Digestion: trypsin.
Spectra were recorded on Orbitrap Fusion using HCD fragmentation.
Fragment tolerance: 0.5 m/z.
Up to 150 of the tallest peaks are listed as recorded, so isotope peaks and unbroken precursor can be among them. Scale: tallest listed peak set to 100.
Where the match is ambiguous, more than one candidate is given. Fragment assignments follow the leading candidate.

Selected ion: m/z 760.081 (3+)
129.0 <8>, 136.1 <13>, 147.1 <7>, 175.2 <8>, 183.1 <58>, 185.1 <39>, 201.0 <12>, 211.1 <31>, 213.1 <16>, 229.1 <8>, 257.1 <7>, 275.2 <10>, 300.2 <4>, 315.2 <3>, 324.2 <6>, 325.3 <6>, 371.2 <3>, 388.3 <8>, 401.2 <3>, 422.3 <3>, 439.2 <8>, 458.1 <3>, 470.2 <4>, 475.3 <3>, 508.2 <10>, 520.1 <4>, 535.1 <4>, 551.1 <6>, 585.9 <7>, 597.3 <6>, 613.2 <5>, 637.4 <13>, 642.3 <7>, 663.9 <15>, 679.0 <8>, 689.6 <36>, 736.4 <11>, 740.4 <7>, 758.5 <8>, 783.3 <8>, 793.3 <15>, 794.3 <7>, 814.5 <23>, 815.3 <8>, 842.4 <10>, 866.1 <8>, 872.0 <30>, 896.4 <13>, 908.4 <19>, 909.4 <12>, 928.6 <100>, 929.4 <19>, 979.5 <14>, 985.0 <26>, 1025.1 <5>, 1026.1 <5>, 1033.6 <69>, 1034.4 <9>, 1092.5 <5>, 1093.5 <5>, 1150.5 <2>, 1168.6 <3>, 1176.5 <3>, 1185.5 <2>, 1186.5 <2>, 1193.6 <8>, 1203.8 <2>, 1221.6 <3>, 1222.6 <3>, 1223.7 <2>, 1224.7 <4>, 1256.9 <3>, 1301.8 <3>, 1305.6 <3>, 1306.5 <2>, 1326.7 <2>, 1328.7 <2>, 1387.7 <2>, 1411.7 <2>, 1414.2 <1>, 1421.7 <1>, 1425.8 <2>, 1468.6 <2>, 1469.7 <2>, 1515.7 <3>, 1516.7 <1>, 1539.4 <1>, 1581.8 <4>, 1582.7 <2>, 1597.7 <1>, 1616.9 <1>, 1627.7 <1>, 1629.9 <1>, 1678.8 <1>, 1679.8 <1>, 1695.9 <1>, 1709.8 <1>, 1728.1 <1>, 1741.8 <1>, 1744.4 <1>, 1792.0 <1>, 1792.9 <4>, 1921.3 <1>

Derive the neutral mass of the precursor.
The m/z less the proton mass (1.00728), all multiplied by 3, is 2277.221 Da.

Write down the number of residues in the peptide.
A total of 18 residues.

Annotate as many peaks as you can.
y1-H2O: 129.0
imm. Y: 136.1
y1: 147.1
a2: 185.1
b2: 213.1
y2-H2O: 257.1
y2: 275.2
y3-NH3: 371.2
y3: 388.3
y4: 551.1
y10++: 663.9
y16+++: 689.6
y12++: 814.5
y6: 842.4
y13++: 872.0
y14++: 928.6
y15++: 985.0
y16++: 1033.6
b10: 1222.6
b10 13C: 1223.7
b11-H2O: 1305.6
b11-H2O 13C: 1306.5
y10: 1326.7
b13-H2O: 1581.8
b13-H2O 13C: 1582.7
y12: 1627.7

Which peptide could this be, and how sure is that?
VLPIIDWDNRTIYQYLQK
Confidence: confident

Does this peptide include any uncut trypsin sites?
The chain stayed uncut after R10, which makes 1.

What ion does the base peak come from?
Assignment for m/z 928.6: y14++, i.e. the last 14 residues (IDWDNRTIYQYLQK), charge 2+.

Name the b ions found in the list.
b2 and b10.